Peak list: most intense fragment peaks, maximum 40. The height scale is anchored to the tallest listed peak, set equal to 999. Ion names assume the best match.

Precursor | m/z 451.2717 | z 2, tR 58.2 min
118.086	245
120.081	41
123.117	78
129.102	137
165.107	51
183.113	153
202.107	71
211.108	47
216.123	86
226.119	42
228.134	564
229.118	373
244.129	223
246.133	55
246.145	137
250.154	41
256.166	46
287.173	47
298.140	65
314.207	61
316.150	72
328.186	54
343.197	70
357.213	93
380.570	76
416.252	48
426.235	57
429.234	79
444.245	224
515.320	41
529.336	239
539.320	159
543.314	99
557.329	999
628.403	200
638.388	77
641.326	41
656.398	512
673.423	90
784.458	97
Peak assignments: y1 +V at 118.086; y2 +Q at 246.145; b2 +KD at 244.129; b4 +SL at 444.245; b5 +I at 557.329; b6 +V at 656.398; b7 +Q at 784.458; y2-H2O at 228.134; y2-NH3 at 229.118; y3-NH3 at 328.186; b2-H2O at 226.119; b4-H2O at 426.235; b5-H2O at 539.320; b6-H2O at 638.388; a4 at 416.252; a5 at 529.336; a6 at 628.403; int DSL-H2O at 298.140; int SLI at 314.207; int DSL at 316.150; int DSLI at 429.234
Leading candidate: KDSLIVQV
Confidence: 0.98
Other possibilities: none
Mods: none | Chemical formula: C40H72N10O13 | Share of listed intensity explained: 77% | Bonds covered: 5 of 7 | Protein match: Integrin beta-3 (ITGB3, P05106) | Measured neutral mass: 900.529 Da | Residues whose order the peaks leave open: K1-D2, S3-L4

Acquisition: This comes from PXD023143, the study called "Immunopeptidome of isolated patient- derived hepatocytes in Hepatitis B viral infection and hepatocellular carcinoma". Biological source: Homo sapiens. The sample: extract: HLA-I bound peptides (immunoprecipitation). Protease digestion: not performed. The peptide ions were fragmented by HCD; the mass spectrometer was Orbitrap Fusion Lumos.